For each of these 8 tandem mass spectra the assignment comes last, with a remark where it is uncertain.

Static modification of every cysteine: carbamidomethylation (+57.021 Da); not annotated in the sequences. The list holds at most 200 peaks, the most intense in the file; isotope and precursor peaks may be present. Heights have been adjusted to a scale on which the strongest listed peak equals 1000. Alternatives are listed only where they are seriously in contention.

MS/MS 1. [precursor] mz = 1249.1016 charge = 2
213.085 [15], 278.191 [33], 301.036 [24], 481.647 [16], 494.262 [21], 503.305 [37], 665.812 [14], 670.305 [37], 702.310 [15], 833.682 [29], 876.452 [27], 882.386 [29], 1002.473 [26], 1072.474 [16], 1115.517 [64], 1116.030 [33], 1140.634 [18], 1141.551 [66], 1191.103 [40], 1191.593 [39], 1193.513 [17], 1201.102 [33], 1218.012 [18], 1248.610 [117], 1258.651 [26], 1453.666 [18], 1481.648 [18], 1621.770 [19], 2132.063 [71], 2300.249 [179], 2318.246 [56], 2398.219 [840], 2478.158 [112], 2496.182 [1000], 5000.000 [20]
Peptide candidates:
  APVPEPGLDLSLS(+79.97)PR(+6.02)PDS(+79.97)PQPR(+6.02) - 75%
  APVPEPGLDLS(+79.97)LSPR(+6.02)PDS(+79.97)PQPR(+6.02) - 15%
Source protein: Protein phosphatase 1 regulatory subunit 35 (PPP1R35, Q8TAP8) | Taxon: Homo sapiens
Peak annotations, taking the likeliest candidate:
ion	m/z
y2	278.191
b5	494.262
y4	503.305
y5	670.305
y11-H2O^2	702.310
b9	876.452
y7	882.386
y17^2	1002.473
y19^2	1115.517
y9	1141.551
b13-H3PO4	1258.651
y13	1621.770
y19-H3PO4	2132.063

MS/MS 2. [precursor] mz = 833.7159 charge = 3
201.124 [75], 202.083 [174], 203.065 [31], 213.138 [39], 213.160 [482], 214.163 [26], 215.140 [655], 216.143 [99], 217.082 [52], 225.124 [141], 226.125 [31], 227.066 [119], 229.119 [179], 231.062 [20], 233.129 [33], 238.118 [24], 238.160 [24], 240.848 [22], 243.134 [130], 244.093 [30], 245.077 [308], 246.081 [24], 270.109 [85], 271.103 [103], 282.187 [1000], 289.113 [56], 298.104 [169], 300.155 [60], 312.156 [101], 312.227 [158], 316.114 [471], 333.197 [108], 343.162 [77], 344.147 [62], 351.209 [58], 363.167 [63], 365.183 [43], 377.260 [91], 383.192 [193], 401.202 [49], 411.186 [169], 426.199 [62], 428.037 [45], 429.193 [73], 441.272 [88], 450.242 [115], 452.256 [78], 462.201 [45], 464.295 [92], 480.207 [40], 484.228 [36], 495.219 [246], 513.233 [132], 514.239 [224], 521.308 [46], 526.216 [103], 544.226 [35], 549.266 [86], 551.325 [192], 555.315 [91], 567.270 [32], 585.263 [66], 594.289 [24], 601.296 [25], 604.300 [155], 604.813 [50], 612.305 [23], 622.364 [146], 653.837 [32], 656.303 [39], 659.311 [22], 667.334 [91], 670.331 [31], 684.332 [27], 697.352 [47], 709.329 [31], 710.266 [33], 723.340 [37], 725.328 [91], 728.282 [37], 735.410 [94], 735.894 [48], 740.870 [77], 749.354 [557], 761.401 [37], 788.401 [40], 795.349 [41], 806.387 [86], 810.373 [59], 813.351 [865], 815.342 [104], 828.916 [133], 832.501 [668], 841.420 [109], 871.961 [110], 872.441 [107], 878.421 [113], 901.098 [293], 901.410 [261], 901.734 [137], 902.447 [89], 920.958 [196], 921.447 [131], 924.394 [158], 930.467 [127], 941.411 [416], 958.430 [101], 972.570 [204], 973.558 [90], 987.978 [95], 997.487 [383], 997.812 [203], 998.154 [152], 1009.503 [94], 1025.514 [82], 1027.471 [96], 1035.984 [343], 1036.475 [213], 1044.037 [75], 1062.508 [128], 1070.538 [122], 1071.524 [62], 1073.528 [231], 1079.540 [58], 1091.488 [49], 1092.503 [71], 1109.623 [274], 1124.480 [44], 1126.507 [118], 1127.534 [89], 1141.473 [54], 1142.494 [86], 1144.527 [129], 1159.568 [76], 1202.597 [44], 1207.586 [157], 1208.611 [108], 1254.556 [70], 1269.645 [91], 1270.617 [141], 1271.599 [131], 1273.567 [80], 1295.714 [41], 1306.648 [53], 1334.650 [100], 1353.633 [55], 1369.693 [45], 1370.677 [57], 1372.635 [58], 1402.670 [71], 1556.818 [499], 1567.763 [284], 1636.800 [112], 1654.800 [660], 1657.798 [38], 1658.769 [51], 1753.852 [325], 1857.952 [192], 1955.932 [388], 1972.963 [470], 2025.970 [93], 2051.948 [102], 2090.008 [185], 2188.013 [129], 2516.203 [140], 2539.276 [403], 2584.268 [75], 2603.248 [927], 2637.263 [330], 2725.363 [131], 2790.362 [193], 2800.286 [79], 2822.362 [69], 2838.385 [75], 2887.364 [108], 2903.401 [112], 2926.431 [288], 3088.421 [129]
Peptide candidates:
  EDALDDSVSSSSVHAS(+79.97)PLASSPVR(+6.02) - 99%
Elemental formula: C93[13C]6H162N29O44P | Bond coverage: 17 of 23
Peak annotations:
ion	m/z
a2	217.082
b2-H2O	227.066
b2	245.077
b2+i	246.081
b3-H2O	298.104
int(DAL)	300.155
b3	316.114
int(ASSP)	343.162
int(LDD)	344.147
y3	377.260
a4	401.202
b4-H2O	411.186
b4	429.193
y4	464.295
b5-H2O	526.216
b5	544.226
y5	551.325
y11-H3PO4^2	555.315
y11^2	604.300
y6	622.364
y12^2	653.837
y13^2	697.352
b7-H2O	728.282
y15-H3PO4^2	735.410
y14^2	740.870
y18-H3PO4^2	871.961
y18^2	920.958
y10-H3PO4	972.570
y20-NH3^2	1027.471
y20^2	1035.984
y10	1070.538
y21^2	1092.503
y11-H3PO4	1109.623
y11	1207.586
y13-H3PO4	1295.714
y12	1306.648
y16-H3PO4	1556.818
y15	1567.763
y16-H2O	1636.800
y16	1654.800
y17	1753.852
y19-H3PO4	1857.952
y19	1955.932
y20-H3PO4	1972.963

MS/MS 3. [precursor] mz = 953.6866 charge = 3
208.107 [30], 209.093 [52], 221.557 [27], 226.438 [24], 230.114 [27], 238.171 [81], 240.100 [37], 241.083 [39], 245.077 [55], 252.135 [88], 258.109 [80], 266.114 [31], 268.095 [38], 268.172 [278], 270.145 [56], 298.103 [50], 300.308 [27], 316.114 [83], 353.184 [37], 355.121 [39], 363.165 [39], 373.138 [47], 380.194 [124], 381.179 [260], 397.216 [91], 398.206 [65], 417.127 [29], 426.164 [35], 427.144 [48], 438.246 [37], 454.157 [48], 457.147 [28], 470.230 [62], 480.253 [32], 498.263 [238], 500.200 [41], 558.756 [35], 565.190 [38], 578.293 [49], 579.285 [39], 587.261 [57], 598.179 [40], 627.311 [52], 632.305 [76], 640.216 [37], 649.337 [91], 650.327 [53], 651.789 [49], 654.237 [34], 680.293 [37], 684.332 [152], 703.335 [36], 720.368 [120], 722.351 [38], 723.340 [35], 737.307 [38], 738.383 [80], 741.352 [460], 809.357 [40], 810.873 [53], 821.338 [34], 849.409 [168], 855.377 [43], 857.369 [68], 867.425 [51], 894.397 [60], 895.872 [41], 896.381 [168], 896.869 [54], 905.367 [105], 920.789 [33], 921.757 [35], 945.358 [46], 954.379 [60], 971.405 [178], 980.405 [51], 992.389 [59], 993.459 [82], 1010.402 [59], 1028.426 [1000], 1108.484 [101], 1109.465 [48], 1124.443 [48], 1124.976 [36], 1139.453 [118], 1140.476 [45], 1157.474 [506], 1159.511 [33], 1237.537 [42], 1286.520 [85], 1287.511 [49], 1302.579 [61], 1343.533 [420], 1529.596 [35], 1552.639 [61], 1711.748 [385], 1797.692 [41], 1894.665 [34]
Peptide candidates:
  QPATPTAAES(+79.97)S(+79.97)EGEGEEGDDGGETESR(+6.02) - 99%
Elemental formula: C98[13C]6H163N31O59P2 | Bond coverage: 15 of 26 | Source protein: ATPase WRNIP1 (WRNIP1, Q96S55) | Taxon: Homo sapiens
Peak annotations:
ion	m/z
b2-H2O	208.107
b2-NH3	209.093
int(PAT-H2O)	252.135
y2	268.172
int(PAT)	270.145
int(EGE-H2O)	298.103
int(EGE)	316.114
int(EGEG)	373.138
b4-H2O	380.194
b4-NH3	381.179
y3	397.216
b4	398.206
int(EGDD)	417.127
int(PTAAE)	470.230
y4-H2O	480.253
y4	498.263
b6-H2O	578.293
b6-NH3	579.285
y5	627.311
b7-H2O	649.337
b7-NH3	650.327
y6	684.332
b8-H2O	720.368
y7-H2O	723.340
b8	738.383
y7	741.352
b9-H2O	849.409
b9	867.425
y9	971.405
y10	1028.426
y11-H2O	1139.453
y11	1157.474
y12	1286.520
y13	1343.533
y15	1529.596
y18-H3PO4	1894.665

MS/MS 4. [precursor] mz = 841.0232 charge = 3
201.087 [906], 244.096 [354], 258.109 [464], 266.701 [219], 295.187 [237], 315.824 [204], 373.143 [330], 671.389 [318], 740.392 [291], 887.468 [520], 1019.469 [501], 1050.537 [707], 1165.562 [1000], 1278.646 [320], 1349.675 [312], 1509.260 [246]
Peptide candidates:
  AEGEWEDQEALDYFS(+79.97)DK(+4.03)ESGK(+4.03) - 60%
  AEGEWEDQEALDYFSDK(+4.03)ES(+79.97)GK(+4.03) - 5%
Peak annotations, taking the likeliest candidate:
ion	m/z
b2	201.087
b3	258.109
y3	295.187
y6	671.389
y7-H3PO4	740.392
y8-H3PO4	887.468
y9-H3PO4	1050.537
y10-H3PO4	1165.562
y11-H3PO4	1278.646
y12-H3PO4	1349.675

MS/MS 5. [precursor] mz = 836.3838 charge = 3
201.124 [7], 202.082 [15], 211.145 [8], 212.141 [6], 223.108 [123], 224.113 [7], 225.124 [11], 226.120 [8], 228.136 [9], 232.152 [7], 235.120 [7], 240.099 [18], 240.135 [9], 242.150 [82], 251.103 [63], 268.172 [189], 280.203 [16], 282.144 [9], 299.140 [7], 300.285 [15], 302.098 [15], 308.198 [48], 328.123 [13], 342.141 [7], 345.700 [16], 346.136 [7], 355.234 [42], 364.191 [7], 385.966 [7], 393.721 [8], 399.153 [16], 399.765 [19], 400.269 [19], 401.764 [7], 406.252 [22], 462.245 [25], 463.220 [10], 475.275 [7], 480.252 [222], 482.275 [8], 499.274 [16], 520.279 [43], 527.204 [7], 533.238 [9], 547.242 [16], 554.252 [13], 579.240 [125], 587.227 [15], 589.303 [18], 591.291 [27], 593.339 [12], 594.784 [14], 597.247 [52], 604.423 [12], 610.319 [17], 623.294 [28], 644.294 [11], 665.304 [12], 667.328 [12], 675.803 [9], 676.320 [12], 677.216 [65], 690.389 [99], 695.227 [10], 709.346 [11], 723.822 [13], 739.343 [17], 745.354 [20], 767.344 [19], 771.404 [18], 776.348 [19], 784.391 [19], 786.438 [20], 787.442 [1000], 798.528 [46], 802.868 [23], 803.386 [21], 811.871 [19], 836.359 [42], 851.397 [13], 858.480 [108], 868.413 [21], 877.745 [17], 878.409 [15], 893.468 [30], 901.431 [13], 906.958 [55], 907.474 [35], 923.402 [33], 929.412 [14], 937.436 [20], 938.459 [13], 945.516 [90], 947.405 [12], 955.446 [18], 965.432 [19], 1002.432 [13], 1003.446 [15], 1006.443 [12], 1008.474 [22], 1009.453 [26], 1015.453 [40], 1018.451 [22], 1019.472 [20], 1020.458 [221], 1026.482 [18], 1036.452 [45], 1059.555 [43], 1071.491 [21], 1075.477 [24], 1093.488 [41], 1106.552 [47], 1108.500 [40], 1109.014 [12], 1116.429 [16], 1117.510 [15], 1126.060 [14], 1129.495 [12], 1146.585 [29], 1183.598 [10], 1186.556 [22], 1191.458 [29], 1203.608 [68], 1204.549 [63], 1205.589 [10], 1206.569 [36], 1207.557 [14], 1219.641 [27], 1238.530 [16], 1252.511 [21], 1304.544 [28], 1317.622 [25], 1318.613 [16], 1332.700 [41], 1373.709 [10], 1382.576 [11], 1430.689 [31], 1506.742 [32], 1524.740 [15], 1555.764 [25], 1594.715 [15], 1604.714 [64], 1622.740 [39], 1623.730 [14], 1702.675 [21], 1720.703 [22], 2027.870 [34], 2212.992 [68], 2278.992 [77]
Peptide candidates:
  S(+79.97)R(+6.02)S(+79.97)PTPPSSAGLGSNSAPPIPDSR(+6.02) - 75%
  SR(+6.02)S(+79.97)PT(+79.97)PPSSAGLGSNSAPPIPDSR(+6.02) - 15%
  S(+79.97)R(+6.02)SPT(+79.97)PPSSAGLGSNSAPPIPDSR(+6.02) - 5%
Source protein: Calcium homeostasis endoplasmic reticulum protein (CHERP, Q8IWX8) | Taxon: Homo sapiens
Peak annotations, taking the likeliest candidate:
ion	m/z
int(SN)	202.082
int(PI)	211.145
int(GLG)	228.136
b2-H3PO4	232.152
int(AGL)	242.150
y2	268.172
int(PPS)	282.144
int(PPI)	308.198
y6^2	345.700
int(GSNS)	346.136
b3-H3PO4	399.153
y4-H2O	462.245
y4-NH3	463.220
y4	480.252
int(PPIPD)	520.279
b11-H3PO4^2	547.242
b11-H2O^2	587.227
y5	593.339
b5-H3PO4	597.247
b5-H2O	677.216
y6	690.389
b5	695.227
b16-H3PO4^2	776.348
y7	787.442
b17-H3PO4^2	811.871
y8	858.480
y19^2	906.958
y9	945.516
b10-H3PO4	1036.452
y10	1059.555
b11-H3PO4	1093.488
b10-H2O	1116.429
y11	1146.585
b11	1191.458
y12	1203.608
b12-H3PO4	1206.569
b12	1304.544
y14	1373.709
b17-H3PO4	1622.740
b17-H3PO4+i	1623.730
b17	1720.703

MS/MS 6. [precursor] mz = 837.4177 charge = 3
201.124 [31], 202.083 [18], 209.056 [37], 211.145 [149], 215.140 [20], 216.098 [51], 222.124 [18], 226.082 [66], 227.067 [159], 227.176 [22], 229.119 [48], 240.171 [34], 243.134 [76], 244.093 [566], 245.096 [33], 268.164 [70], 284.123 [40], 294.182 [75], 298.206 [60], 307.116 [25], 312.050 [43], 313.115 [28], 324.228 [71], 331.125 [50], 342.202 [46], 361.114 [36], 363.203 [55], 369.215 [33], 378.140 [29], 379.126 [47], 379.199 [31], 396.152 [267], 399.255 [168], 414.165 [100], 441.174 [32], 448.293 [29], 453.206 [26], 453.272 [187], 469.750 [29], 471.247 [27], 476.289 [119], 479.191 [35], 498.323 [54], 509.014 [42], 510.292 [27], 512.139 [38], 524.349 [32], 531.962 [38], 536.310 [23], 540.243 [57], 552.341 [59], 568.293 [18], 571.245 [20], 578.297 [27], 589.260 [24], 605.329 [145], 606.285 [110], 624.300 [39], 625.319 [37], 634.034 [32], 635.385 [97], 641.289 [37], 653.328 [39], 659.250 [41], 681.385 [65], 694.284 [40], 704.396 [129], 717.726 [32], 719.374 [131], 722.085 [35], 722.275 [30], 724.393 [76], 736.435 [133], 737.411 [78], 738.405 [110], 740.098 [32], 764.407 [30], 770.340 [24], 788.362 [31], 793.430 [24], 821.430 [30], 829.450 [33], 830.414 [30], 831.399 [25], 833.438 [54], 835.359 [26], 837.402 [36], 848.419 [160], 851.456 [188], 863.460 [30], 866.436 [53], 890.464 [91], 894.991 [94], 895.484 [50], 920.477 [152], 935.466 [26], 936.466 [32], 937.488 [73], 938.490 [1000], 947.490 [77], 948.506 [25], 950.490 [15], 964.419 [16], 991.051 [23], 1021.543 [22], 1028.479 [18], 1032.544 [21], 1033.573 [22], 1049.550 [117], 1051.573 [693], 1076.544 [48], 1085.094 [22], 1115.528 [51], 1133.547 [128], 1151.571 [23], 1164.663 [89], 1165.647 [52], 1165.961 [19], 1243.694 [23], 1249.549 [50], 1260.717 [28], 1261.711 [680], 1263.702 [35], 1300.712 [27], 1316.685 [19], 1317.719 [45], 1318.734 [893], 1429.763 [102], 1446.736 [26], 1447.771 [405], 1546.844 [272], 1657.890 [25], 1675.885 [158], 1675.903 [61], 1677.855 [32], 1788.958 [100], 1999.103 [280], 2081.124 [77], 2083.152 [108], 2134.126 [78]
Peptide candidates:
  DQST(+79.97)PIIEVEGPLLSDTHVTFK(+4.03) - 95%
Elemental formula: C108H169[2H]4N26O40P | Bond coverage: 18 of 21 | Source protein: Nuclear receptor subfamily 2 group C member 2 (NR2C2, P49116) | Taxon: Homo sapiens
Peak annotations:
ion	m/z
int(LS)	201.124
int(PI)	211.145
int(IE-CO)	215.140
a2	216.098
b2-H2O	226.082
b2-NH3	227.067
int(II)	227.176
int(EV)	229.119
int(IE)	243.134
b2	244.093
b2+i	245.096
int(GPL)	268.164
int(EGP)	284.123
y2	298.206
b3-H2O	313.115
int(PII)	324.228
b3	331.125
int(IEV)	342.202
y3	399.255
b4-H3PO4	414.165
int(SDTH)	441.174
int(PIIE)	453.272
y8^2	469.750
int(IEVE)	471.247
int(ST(+79.97)PI)	479.191
y4	498.323
b4	512.139
int(PIIEV)	552.341
b6-H3PO4	624.300
y5	635.385
int(PIIEVE)	681.385
a6	694.284
b6	722.275
y13^2	724.393
y6	736.435
y15-H2O^2	829.450
y7-H2O	833.438
b7	835.359
y7	851.456
b8-H3PO4	866.436
y16^2	894.991
y8-H2O	920.477
y8	938.490
y18-H2O^2	991.051
y9-H2O	1033.573
y9	1051.573
y20-H3PO4^2	1085.094
b11-H3PO4	1151.571
y10	1164.663
y11-H2O	1243.694
b11	1249.549
y11	1261.711
y12-H2O	1300.712
y12	1318.734
y13-H2O	1429.763
y13	1447.771
y14	1546.844
y15-H2O	1657.890
y15	1675.885
y16	1788.958
y18	1999.103

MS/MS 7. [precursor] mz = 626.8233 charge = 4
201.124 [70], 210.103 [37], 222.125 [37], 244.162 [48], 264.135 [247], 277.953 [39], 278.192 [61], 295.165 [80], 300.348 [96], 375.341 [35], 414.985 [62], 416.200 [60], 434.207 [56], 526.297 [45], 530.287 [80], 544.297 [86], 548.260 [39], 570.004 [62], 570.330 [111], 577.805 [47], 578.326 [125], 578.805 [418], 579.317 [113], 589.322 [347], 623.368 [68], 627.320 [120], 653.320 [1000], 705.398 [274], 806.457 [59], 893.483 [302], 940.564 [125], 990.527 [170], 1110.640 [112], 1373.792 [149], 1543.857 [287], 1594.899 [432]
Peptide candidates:
  GDEK(+4.03)PVASVR(+6.02)PVQST(+79.97)PIPM(+15.99)MPR(+6.02) - 35%
  GDEK(+4.03)PVASVR(+6.02)PVQS(+79.97)TPIPMM(+15.99)PR(+6.02) - 10%
  GDEK(+4.03)PVASVR(+6.02)PVQS(+79.97)TPIPM(+15.99)MPR(+6.02) - 10%
Peak annotations, taking the likeliest candidate:
ion	m/z
y2	278.192
b4-H2O	416.200
y5-CH4SO	589.322
b12^2	623.368
y5	653.320
b13	1373.792
b15-H3PO4	1543.857

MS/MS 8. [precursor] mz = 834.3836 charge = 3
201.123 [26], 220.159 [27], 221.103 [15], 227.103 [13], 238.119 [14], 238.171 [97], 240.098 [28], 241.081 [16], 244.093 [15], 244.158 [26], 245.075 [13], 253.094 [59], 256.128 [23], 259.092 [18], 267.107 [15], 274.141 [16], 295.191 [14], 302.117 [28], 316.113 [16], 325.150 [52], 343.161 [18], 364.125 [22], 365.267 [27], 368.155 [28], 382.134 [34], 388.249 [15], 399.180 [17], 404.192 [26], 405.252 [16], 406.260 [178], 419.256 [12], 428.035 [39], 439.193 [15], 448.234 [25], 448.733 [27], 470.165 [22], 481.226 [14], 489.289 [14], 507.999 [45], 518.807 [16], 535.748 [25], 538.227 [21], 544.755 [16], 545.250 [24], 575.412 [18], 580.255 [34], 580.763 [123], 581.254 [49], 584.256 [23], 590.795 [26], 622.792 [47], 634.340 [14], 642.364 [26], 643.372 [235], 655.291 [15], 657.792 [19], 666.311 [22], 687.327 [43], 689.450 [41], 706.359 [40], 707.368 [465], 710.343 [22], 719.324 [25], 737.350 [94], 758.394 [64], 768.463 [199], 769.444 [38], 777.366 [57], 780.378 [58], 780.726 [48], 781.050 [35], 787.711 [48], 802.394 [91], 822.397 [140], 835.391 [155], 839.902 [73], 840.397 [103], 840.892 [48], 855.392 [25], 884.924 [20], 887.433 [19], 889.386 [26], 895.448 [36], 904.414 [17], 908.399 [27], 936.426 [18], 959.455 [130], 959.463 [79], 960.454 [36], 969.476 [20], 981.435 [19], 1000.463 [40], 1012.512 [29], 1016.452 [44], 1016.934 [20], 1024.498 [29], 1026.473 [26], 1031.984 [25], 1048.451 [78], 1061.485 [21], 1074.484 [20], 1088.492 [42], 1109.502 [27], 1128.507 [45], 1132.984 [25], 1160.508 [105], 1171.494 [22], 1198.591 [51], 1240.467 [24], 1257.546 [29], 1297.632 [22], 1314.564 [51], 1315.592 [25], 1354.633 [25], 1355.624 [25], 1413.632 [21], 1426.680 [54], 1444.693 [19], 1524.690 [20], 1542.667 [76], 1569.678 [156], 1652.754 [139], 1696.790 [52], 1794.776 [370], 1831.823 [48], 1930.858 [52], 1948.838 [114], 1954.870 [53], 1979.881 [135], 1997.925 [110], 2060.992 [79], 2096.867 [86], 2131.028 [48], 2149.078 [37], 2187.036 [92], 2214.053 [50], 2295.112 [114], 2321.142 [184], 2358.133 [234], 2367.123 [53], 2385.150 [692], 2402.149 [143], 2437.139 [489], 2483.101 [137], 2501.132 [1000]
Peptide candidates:
  TATS(+79.97)PK(+4.03)ETVEEGVEHDPGM(+15.99)PASK(+4.03) - 55%
  T(+79.97)ATSPK(+4.03)ETVEEGVEHDPGM(+15.99)PASK(+4.03) - 30%
  TAT(+79.97)SPK(+4.03)ETVEEGVEHDPGM(+15.99)PASK(+4.03) - 10%
Source protein: Histone-lysine N-methyltransferase, H3 lysine-36 specific (NSD1, Q96L73) | Taxon: Homo sapiens
Peak annotations, taking the likeliest candidate:
ion	m/z
y2-H2O	220.159
y2	238.171
b3-H2O	256.128
b3	274.141
int(PGM(+15.99))	302.117
int(EEG)	316.113
b4-H3PO4	343.161
int(EHD-H2O)	364.125
int(EHD)	382.134
y4-H2O	388.249
y4	406.260
y10-H2O^2	535.748
y10^2	544.755
y12-CH4SO^2	590.795
y12^2	622.792
y7-CH4SO	643.372
b12^2	657.792
y13^2	687.327
y7	707.368
y8-CH4SO	758.394
y8	822.397
b16-NH3^2	889.386
y9-CH4SO	895.448
y9	959.455
y9+i	960.454
y10-CH4SO	1024.498
b19^2	1048.451
y10	1088.492
b10	1128.507
b11	1257.546
b12	1314.564
y13-H2O	1355.624
b13	1413.632
b14-H3PO4	1444.693
b14-H2O	1524.690
b14	1542.667
b16-H3PO4	1696.790
b16	1794.776
y17	1831.823
b18-H2O	1930.858
b18	1948.838
b19-H3PO4	1997.925
y19	2060.992
parent	2501.132

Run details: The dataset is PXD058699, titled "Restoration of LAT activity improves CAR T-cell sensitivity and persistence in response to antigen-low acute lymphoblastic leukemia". Organism(s): Homo sapiens. Digestion protease: trypsin. What were the spectra measured on? Q Exactive HF-X. Fragments with a clear isotope pattern were recalculated as singly charged ions.